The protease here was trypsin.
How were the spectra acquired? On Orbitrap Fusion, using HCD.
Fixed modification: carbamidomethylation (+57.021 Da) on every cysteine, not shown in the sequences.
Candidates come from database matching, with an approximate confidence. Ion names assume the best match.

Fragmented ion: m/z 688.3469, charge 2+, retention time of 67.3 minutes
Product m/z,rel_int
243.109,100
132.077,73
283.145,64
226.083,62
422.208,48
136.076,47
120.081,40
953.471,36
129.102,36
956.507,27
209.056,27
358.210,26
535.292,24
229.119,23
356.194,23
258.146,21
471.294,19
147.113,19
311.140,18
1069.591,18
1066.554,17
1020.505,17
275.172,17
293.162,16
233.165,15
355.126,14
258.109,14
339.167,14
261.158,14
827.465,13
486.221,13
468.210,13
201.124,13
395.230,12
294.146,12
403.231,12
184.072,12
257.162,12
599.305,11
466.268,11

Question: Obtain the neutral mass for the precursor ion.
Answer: Neutral mass = 2 × (m/z − 1.00728) = 1374.679 Da.

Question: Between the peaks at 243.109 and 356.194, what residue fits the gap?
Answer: The gap amounts to 113.085; the matching residue is leucine or isoleucine (L/I) at residue mass 113.084.

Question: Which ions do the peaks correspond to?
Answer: 147.113: y1; 275.172: y2; 422.208: y3; 535.292: y4; 1020.505: y8; 243.109: b2; 356.194: b3; 129.102: y1-H2O; 257.162: y2-H2O; 258.146: y2-NH3; 358.210: y3-CH4SO; 471.294: y4-CH4SO; 827.465: y7-CH4SO; 956.507: y8-CH4SO; 1069.591: y9-CH4SO; 226.083: b2-NH3; 339.167: b3-NH3; 468.210: b4-NH3; 486.221: int. IEEN

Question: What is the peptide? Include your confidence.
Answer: NQIEENLLM[Oxidation]QK
Confidence in the match: 0.99